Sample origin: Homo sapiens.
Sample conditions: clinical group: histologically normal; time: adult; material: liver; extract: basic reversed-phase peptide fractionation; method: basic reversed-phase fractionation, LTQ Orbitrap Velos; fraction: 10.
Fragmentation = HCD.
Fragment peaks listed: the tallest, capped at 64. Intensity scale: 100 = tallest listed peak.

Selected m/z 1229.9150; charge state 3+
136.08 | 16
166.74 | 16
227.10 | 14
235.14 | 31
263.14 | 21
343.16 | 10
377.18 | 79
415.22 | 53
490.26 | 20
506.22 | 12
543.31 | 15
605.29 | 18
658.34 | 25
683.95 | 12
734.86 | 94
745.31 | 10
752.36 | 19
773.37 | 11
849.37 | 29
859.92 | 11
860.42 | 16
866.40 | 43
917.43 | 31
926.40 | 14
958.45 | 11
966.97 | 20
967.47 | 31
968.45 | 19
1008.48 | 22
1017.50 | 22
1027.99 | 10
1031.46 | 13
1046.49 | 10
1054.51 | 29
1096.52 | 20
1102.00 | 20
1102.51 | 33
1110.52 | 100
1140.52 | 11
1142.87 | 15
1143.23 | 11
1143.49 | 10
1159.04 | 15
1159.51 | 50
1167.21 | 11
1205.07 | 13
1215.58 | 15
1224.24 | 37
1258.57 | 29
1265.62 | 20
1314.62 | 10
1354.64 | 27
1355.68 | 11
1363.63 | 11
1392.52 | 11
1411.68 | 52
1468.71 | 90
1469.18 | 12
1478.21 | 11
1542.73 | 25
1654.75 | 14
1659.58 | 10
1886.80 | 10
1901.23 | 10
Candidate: VYNLDFNPPHVHGIDDVTGEPLVQQ[Deamidated]EDDKPEAV (fairly high); else VYNLDFNPPHVHGIDDVTGEPLVQ[Deamidated]QEDDKPEAV (very low)
PTMs: deamidation on Q25; Molecular formula: C163H243N41O57; Theoretical neutral mass: 3686.7377 Da; From protein: Adenylate kinase 4, mitochondrial (AK4, P27144); Location: 135-167; Taxon: Homo sapiens; Precursor neutral mass: 3686.723 Da; Order taken from the database: V1-Y2, H10-D15, G19-E20, Q25-E26, P30-V33
Annotation for the first candidate: b20^2 1110.52, y13^2 734.86, y13 1468.71, b3 377.18, y4 415.22, y26^2 1411.68, y10 1159.51, b7 866.40, precursor-NH3^3 1224.24, b20-NH3^2 M+1 1102.51, b17^2 M+1 967.47, a2 235.14, b16^2 917.43, b7-NH3 849.37, y11 1258.57, y12-NH3 1354.64, y6 658.34, b18-H2O^2 1008.48, b18^2 1017.50, b2 263.14, b17^2 966.97, b20-NH3^2 1102.00, b4 490.26, b6 752.36, b5 605.29, b15^2 M+1 860.42, imm Y 136.08, b22^2 1215.58, b21^2 1159.04, y5 543.31, int(EP) 227.10, y9 1031.46, int(YNLD) 506.22, b17-NH3^2 958.45, b15^2 859.92, y7 773.37, y24^2 1314.62, int(NLD) 343.16